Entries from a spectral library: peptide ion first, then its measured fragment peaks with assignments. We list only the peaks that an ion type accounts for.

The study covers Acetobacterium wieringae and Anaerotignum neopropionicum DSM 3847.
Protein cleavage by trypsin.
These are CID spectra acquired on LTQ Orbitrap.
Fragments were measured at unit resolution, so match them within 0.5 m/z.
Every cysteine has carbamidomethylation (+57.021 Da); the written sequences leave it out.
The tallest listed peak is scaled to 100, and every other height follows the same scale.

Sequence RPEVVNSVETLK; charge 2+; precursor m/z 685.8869
```text
676.85|100 (prec-H2O^2)
1010.51|64 (b9)
1224.57|49 (b11)
881.42|40 (b8)
1111.52|39 (b10)
1093.56|30 (b10-H2O)
1011.67|29 (b9+i)
782.44|25 (b7)
1225.71|23 (b11+i)
581.30|17 (b5)
764.45|15 (b7-H2O)
1112.51|14 (b10+i)
1094.65|14 (b10-H2O+i)
1214.58|13 (y11)
1117.62|13 (y10)
882.56|12 (b8+i)
254.22|12 (b2)
361.23|12 (y3)
1206.65|10 (b11-H2O)
1207.67|9 (b11-H2O+i)
472.34|8 (y4-H2O)
1215.74|8 (y11+i)
853.49|8 (a8)
695.48|8 (b6)
454.18|7 (a4)
993.48|6 (b9-NH3)
982.55|5 (a9)
490.35|5 (y4)
988.61|5 (y9)
260.07|5 (y2)
783.57|5 (b7+i)
863.45|5 (b8-H2O)
1118.66|4 (y10+i)
```
Reliability: 99%

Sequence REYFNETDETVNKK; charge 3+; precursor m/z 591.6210
```text
839.33|100 (b6)
710.36|81 (b5)
833.41|75 (y7)
468.00|47 (y8^2)
934.51|40 (y8)
718.56|40 (y6)
449.32|38 (b3)
1055.49|33 (b8)
840.38|31 (b6+i)
711.45|30 (b5+i)
596.30|22 (b4)
417.23|20 (y7^2)
940.43|19 (b7)
488.36|19 (y4)
1056.36|15 (b8+i)
744.54|14 (y12^2)
834.49|14 (y7+i)
286.10|10 (b2)
935.51|10 (y8+i)
814.21|9 (b13^2)
420.19|9 (b6^2)
809.06|9 (y13^2)
```
Reliability: 99%

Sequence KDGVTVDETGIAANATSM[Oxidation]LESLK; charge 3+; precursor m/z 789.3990
```text
1010.65|100 (b20^2)
1110.71|71 (b22^2)
924.31|42 (y8)
722.09|40 (b15^2)
823.33|23 (y7)
772.69|22 (b16^2)
1054.17|17 (b21^2)
945.74|16 (b19^2)
347.35|16 (y3)
1001.33|15 (b20-H2O^2)
1115.42|14 (b11)
1109.48|13 (y10)
1092.58|13 (y10-NH3)
995.36|12 (y9)
736.49|8 (y6)
593.67|7 (b12^2)
686.23|7 (b14^2)
1091.49|6 (y10-H2O)
1257.58|6 (b13)
```
Reliability: 99%

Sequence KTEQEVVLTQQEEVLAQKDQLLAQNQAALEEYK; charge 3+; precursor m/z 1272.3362
```text
1377.58|100 (y12)
1099.36|99 (b19^2)
1501.32|92 (y26^2)
1550.94|90 (y27^2)
1754.70|72 (b15)
1600.55|70 (y28^2)
1689.11|70 (b30^2)
1065.37|69 (y9)
1444.76|68 (y25^2)
1753.58|57 (b31^2)
1031.41|54 (y18^2)
927.44|50 (b8)
1844.19|47 (y32^2)
1378.66|47 (y12+i)
1734.78|46 (y15+i)
752.40|46 (y6)
1202.05|43 (y21^2)
1618.91|42 (y14)
1568.14|42 (b28^2)
1193.52|39 (y10)
1219.74|38 (b21^2)
1087.68|37 (y19^2)
814.46|37 (b7)
1835.26|37 (b32^2)
1733.67|35 (y15)
1496.95|33 (b26^2)
1163.35|33 (b20^2)
1432.98|32 (b25^2)
568.32|29 (y4)
1641.58|29 (b14)
1755.63|29 (b15+i)
681.48|29 (y5)
1229.86|28 (y32^3)
1375.60|28 (b24^2)
1490.79|26 (y13)
1137.53|25 (y20^2)
1066.56|24 (y9+i)
1010.49|23 (b9-H2O)
1492.54|23 (y26-H2O^2 or y26-NH3^2)
```
Reliability: 99%

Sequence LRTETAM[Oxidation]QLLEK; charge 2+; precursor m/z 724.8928
```text
1173.56|100 (b10)
716.17|77 (prec-H2O^2)
1302.54|67 (b11)
819.41|27 (b7)
947.49|26 (b8)
1303.67|22 (b11+i)
1174.75|19 (b10+i)
```
Reliability: 99%

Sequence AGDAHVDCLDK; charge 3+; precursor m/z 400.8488
```text
537.12|100 (y9^2)
565.25|71 (y10^2)
479.56|27 (y8^2)
444.18|6 (y7^2)
749.35|5 (y6)
650.30|4 (y5)
535.33|3 (y4)
452.41|2 (b5)
750.40|1 (y6+i)
```
Reliability: 99%